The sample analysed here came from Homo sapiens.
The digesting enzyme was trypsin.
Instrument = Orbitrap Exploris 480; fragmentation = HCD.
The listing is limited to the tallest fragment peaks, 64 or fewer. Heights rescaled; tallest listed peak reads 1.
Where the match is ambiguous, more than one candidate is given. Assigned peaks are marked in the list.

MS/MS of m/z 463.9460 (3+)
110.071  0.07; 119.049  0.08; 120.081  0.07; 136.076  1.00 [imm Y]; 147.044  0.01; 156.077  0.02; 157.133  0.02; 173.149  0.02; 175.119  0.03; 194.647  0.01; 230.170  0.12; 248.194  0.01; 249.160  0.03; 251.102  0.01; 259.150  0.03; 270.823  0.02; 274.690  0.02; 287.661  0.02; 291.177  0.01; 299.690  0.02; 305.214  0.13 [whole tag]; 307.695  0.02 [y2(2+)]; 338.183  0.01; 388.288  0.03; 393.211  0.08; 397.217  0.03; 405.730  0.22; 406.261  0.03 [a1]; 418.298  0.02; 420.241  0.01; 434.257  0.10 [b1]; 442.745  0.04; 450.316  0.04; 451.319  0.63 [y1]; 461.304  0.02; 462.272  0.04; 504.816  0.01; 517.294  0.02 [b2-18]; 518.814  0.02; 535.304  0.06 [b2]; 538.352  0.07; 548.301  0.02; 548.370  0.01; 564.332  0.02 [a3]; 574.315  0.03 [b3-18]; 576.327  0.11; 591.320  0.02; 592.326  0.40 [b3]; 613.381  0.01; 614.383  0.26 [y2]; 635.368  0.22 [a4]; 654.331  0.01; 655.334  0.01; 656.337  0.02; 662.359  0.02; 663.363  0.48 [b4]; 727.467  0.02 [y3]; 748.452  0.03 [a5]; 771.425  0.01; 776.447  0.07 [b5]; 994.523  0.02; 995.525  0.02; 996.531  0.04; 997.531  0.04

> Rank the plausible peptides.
{"(+304.21)-ETGALYK(+304.21)": "99%"}

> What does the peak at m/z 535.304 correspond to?
At m/z 535.304: b2, corresponding to the first 2 residues (ET), charge 1+.